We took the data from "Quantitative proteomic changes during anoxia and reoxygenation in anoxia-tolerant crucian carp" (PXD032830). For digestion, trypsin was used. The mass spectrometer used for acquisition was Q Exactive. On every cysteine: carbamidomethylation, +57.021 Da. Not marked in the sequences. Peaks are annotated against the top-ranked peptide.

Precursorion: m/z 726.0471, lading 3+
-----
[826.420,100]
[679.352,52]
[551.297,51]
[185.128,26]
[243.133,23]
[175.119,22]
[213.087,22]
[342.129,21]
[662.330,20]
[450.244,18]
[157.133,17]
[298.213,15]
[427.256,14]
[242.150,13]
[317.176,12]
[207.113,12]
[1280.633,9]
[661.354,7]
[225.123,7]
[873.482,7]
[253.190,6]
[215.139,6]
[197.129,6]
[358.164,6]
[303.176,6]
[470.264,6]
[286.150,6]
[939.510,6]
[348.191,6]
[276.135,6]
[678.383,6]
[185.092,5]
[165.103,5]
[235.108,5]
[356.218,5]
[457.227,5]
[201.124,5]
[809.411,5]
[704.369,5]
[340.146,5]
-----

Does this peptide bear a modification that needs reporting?
Modifications to report: none.

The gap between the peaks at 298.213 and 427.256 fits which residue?
The step is 129.043; glutamate (E) has residue mass 129.043 and matches it.

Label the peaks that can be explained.
157.133 -> a2 | 175.119 -> y1 | 185.092 -> internal DP-CO | 185.128 -> b2 | 213.087 -> internal DP | 215.139 -> internal LE-CO | 225.123 -> internal LE-H2O | 242.150 -> internal LQ | 243.133 -> internal LE | 276.135 -> internal FQ | 286.150 -> y2-NH3 | 298.213 -> b3 | 303.176 -> y2 | 342.129 -> internal PDE | 356.218 -> internal LLE | 358.164 -> internal DEL | 427.256 -> b4 | 450.244 -> y3 | 470.264 -> y7^2 | 551.297 -> y4 | 661.354 -> y5-H2O | 662.330 -> y5-NH3 | 679.352 -> y5 | 826.420 -> y6 | 939.510 -> y7 | 1280.633 -> y10

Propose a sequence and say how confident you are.
- ALLELQLDPDELFQTFQR [99%]

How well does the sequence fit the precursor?
Error -0.8 ppm vs. calculated m/z 726.0477.